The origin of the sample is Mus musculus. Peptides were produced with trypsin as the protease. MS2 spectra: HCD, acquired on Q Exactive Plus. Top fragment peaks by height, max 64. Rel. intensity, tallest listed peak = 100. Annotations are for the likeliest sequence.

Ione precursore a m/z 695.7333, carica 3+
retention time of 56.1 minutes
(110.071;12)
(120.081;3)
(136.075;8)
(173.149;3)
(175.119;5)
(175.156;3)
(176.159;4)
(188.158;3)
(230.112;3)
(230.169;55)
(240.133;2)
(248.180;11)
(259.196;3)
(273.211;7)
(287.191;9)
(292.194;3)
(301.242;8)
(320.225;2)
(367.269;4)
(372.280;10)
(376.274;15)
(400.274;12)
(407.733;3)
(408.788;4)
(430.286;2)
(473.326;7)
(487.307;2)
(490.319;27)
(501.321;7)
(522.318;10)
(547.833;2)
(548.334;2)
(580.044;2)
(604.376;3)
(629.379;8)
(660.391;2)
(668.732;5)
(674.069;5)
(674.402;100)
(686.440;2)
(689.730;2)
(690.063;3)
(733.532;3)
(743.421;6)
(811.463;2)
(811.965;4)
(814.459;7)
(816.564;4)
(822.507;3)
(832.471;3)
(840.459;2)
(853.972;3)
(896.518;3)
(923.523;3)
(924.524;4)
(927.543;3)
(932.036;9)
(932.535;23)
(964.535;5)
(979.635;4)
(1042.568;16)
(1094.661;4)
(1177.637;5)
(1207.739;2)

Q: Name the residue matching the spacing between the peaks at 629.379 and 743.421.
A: A gap of 114.042 fits asparagine (N), residue mass 114.043.

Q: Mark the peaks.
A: 376.274 is y1 +K[TMT6plex] | 733.532 is y2 +K[TMT6plex] | 367.269 is y2^2+ | 522.318 is y4^2+ +YM[Oxidation] | 287.191 is b1 +[TMT6plex]-G | 400.274 is b2 +I | 501.321 is b3 +T | 629.379 is b4 +Q | 743.421 is b5 +N | 814.459 is b6 +A | 927.543 is b7 +L | 1042.568 is b8 +D | 816.564 is y3-CH4SO | 979.635 is y4-CH4SO | 490.319 is y4-CH4SO^2+ | 1094.661 is y5-CH4SO | 1207.739 is y6-CH4SO | 259.196 is a1 | 372.280 is a2 | 473.326 is a3 | 674.402 is precursor-CH4SO^3+ | 689.730 is precursor-H2O^3+ | 690.063 is precursor-NH3^3+ | 136.075 is imm. Y | 230.169 is cleaved tag

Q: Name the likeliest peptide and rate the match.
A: [TMT6plex]-GITQNALDYM[Oxidation]K[TMT6plex]K[TMT6plex] - 99%

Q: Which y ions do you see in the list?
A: y1, y2 and y4.